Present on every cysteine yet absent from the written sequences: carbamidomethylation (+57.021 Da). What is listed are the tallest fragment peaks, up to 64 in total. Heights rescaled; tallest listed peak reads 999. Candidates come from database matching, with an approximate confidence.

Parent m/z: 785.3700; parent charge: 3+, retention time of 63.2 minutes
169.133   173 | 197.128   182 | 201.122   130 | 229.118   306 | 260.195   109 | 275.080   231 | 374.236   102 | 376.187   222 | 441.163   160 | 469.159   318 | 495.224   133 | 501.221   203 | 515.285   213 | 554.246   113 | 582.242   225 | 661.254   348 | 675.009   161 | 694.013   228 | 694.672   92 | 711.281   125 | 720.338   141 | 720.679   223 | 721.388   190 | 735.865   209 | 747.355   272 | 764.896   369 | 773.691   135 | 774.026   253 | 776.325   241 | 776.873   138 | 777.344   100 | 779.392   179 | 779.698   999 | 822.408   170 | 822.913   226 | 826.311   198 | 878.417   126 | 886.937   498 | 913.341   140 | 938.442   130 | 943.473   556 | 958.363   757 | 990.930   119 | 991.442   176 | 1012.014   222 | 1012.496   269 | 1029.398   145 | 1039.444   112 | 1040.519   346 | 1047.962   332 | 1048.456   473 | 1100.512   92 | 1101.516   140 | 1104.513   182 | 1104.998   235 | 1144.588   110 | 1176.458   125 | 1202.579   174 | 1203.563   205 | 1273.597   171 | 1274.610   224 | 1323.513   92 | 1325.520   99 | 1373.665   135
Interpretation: NCGHLEDSPSLDQLREENLK
Posterior probability: 0.99
PTMs: only the fixed ones
Formula: C96H156N30O37S
Theoretical neutral mass: 2353.0968 Da
Error: -3.7 ppm
Backbone bonds with an ion: 13 of 19
Protein match: Arginine--tRNA ligase, cytoplasmic (RARS1, P37880)
Residues: 31-50
Organism: Cricetulus griseus
Residues the ladder does not order: P9-L11, Q13-E17
Interpreted peaks: 201.12 internal SL; 229.12 internal LD; 260.20 y2; 275.08 b2; 374.24 y3; 441.16 a4; 469.16 b4; 515.29 y8^2; 554.25 a5; 582.24 b5; 694.01 y18^3; 711.28 b6; 721.39 y12^2; 747.36 y19^3; 764.90 y13^2; 779.70 precursor-NH3^3; 822.41 y14^2; 822.91 y14^2 iso1; 826.31 b7; 878.42 y15-NH3^2; 886.94 y15^2; 913.34 b8; 943.47 y16^2; 990.93 b17^2; 1012.01 y17^2; 1039.44 b18-NH3^2; 1040.52 y18^2; 1047.96 b18^2; 1048.46 b18^2 iso1; 1104.51 b19^2; 1144.59 y9; 1325.52 b12

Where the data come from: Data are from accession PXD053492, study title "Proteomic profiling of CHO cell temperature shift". The specimen is from Cricetulus griseus. Recorded for this sample: strain: CHO-K1 (monoclonal antibody producing); material: cells; medium: SFM-II; treatment: 37 °C (no shift). The peptides result from digestion with trypsin. Acquisition details: instrument Orbitrap Eclipse, fragmentation HCD.